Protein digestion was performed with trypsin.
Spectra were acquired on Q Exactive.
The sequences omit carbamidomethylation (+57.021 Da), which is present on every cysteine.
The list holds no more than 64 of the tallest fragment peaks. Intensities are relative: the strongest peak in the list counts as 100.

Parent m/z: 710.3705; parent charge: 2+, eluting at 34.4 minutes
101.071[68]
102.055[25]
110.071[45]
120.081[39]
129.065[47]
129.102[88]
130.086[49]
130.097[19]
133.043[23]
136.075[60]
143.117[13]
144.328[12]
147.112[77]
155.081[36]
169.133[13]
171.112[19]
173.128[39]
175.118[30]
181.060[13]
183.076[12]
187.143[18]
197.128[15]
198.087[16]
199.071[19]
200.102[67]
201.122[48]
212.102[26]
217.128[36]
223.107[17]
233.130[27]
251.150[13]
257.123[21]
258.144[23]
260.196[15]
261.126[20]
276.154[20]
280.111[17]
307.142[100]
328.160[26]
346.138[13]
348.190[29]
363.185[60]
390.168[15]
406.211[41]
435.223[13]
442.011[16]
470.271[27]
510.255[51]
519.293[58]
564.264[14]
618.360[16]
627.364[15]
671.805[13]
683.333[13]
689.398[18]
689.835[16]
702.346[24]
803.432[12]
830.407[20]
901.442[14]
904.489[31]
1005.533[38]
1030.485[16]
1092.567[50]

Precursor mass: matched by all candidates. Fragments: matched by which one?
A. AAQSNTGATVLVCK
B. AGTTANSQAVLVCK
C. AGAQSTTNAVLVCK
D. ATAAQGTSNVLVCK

C (AGAQSTTNAVLVCK).

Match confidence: strong
Fragment assignments: 101.071 = a2, 129.065 = b2, 129.102 = y1-H2O, 130.086 = y1-NH3, 133.043 = Imm-C(cam), 147.112 = y1, 200.102 = b3, 257.123 = int(GAQ), 307.142 = y2, 328.160 = b4, 406.211 = y3, 519.293 = y4, 618.360 = y5, 689.398 = y6, 901.442 = b10, 904.489 = y8, 1005.533 = y9, 1092.567 = y10